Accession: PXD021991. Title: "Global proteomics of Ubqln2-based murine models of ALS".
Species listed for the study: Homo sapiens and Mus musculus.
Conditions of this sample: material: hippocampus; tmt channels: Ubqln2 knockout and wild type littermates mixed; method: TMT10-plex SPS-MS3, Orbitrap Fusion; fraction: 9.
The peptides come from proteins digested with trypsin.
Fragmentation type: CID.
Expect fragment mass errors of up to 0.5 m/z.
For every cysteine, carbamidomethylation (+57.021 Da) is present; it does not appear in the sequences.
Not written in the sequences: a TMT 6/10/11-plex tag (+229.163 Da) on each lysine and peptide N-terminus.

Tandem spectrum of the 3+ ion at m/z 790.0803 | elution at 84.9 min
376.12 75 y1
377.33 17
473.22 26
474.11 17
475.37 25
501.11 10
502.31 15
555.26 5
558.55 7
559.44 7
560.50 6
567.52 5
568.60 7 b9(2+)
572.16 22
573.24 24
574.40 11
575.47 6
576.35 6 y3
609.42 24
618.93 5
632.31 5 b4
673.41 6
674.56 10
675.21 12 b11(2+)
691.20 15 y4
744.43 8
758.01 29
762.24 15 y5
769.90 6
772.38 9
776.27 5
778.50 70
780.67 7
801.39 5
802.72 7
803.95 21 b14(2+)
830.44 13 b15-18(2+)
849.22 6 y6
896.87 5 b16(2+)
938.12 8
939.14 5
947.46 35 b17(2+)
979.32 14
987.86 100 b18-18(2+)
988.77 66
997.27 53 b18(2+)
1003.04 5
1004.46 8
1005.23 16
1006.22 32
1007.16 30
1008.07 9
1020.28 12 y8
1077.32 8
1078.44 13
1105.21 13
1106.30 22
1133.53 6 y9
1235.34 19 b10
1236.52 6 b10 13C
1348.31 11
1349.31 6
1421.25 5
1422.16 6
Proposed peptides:
1) SSVESSENSVLGNSADTVK, 99%
Mods: only the fixed ones
Error: +0.8 ppm
Backbone bonds with an ion: 10 of 18
Protein match: Centrosomal protein of 97 kDa (Cep97, Q9CZ62)
Species: Mus musculus
Observed mass: 2367.219 Da
Residues whose order the peaks leave open: S1-E4, S5-S9, G12-N13